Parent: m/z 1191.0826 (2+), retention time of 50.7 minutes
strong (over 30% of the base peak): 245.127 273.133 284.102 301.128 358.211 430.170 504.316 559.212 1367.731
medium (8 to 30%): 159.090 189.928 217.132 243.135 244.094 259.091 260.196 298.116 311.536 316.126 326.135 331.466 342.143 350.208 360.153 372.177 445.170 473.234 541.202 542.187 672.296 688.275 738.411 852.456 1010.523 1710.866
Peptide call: NWEEIVQDPFISANSFPFLK
Estimated probability: 0.99
Molecular formula: C113H161N25O32; Calculated monoisotopic mass: 2380.1739 Da; Intensity explained: 88%; Bond coverage: 10 of 19; Protein: Novel STAND NTPase 3 domain-containing protein (Fjoh_3532, A5FE28); Position in protein: 574-593; Protein's organism: Flavobacterium johnsoniae; Neutral mass: 2380.151 Da; Order not shown by the fragments: N1-W2, V6-D8, P9-I11, S12-A13, S15-F16, P17-F18, L19-K20
Annotation: 159.090 = imm(W) | 217.132 = int. PF-CO | 244.094 = int. QD | 245.127 = int. PF | 259.091 = int. EE | 260.196 = y2+ | 273.133 = a2+ | 284.102 = b2-NH3+ | 298.116 = int. WE-H2O | 301.128 = b2+ | 316.126 = int. WE | 358.211 = int. PFI | 360.153 = int. DPF | 372.177 = int. EEI | 430.170 = b3+ | 445.170 = int. WEE | 473.234 = int. DPFI | 504.316 = y4+ | 541.202 = b4-H2O+ | 542.187 = b4-NH3+ | 559.212 = b4+ | 672.296 = b5+ | 738.411 = y6+ | 852.456 = y7+ | 1010.523 = y9+ | 1367.731 = y12+

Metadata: The biological source of the sample is Flavobacterium johnsoniae UW101. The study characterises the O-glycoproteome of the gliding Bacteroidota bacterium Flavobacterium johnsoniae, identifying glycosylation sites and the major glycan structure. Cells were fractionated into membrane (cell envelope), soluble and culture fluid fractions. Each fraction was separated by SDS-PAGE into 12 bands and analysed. The sample: strain: UW101; material: soluble fraction; extract: SDS-PAGE gel bands, trypsin digest. The enzyme used for digestion was trypsin. Instrument for these spectra: Orbitrap Fusion Lumos.